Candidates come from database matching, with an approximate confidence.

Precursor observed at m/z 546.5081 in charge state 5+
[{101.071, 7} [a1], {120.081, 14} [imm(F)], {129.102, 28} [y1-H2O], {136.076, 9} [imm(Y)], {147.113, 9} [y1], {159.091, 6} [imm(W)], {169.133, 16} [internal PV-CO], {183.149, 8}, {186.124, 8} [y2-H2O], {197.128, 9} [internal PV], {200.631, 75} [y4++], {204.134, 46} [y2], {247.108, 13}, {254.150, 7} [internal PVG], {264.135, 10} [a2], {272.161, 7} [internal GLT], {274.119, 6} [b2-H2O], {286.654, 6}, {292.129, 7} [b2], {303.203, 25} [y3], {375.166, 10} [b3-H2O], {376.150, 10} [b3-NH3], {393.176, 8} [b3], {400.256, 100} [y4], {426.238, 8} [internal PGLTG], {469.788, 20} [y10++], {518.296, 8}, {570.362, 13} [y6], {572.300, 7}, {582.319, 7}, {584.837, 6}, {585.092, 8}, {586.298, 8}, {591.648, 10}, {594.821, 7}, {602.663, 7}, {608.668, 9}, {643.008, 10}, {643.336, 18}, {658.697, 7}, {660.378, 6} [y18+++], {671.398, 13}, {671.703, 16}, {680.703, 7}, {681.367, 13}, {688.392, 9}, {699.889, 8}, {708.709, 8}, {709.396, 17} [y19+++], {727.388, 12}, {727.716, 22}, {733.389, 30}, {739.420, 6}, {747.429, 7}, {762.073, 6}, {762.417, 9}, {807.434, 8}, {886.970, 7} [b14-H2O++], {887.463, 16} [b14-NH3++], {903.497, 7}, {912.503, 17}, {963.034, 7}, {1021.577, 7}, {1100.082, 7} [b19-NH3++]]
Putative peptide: QYTPLFSKLKWFNHPGLTGLPVGK - fairly confident
Chemical formula: C132H198N32O31 | Backbone bonds with an ion: 10 of 23 | Source protein: Redoxin domain protein (Amuc_0260, B2UMF4) | Residues: 403-426 | Measured neutral mass: 2727.504 Da

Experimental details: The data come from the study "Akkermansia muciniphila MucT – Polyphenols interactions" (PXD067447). Sampled organism(s): Akkermansia muciniphila ATCC BAA-835. Protease used: trypsin. Instrument = Orbitrap Exploris 480; fragmentation = HCD.